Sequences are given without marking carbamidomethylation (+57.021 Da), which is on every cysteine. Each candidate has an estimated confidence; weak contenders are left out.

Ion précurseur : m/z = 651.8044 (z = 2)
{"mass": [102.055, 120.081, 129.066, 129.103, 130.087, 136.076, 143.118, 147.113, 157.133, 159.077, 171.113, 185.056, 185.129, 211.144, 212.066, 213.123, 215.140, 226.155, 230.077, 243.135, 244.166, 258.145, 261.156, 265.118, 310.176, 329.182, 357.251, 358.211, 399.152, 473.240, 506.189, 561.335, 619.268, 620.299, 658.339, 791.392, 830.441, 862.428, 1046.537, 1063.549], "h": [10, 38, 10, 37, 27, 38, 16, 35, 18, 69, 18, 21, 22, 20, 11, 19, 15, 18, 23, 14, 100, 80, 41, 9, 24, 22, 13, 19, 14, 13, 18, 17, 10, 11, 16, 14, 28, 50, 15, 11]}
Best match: DNENPLFYYK
Match probability: 99%
Modifications: none
Formula: C61H83N13O19
Theoretical neutral mass: 1301.5928 Da
Error: +1.1 ppm
Explained intensity: 30%
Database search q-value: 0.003
From protein: PDZ domain-containing protein (TPE_1004, S5ZTN6)
Identified fragments: 147.11: y1+, 310.18: y2+, 473.24: y3+, 830.44: y6+, 230.08: b2+, 129.10: y1-H2O+, 130.09: y1-NH3+, 212.07: b2-H2O+, 358.21: internal PLF, 102.06: immonium E, 120.08: immonium F, 136.08: immonium Y
Another precursor seems to contribute: SAVALADDGFLPK, charge 2, m/z 652.35; its peaks: 159.08: b2+, 244.17: y2+, 258.15: b3+, 329.18: b4+, 357.25: y3+, 561.34: y5+, 791.39: y7+, 862.43: y8+

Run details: Proteolysis: trypsin. Acquired on Q Exactive.